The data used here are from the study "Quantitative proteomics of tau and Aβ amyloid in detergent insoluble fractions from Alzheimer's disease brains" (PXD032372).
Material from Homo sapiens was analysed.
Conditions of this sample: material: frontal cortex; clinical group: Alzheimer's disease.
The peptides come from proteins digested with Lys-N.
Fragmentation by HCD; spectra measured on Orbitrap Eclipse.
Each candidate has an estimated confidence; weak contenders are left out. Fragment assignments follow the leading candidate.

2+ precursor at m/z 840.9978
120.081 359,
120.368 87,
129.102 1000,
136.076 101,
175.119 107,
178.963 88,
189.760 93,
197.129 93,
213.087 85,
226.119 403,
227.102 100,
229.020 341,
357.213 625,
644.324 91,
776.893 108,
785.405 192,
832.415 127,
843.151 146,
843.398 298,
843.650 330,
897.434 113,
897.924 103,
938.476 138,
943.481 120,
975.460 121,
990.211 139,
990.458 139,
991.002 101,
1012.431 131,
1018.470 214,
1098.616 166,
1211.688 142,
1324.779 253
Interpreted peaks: 357.213: y_3; 1098.616: b_11; 1211.688: b_12; 1324.779: b_13
Top candidate: KVTLVVGASQDIIPQL
Estimated confidence: 60%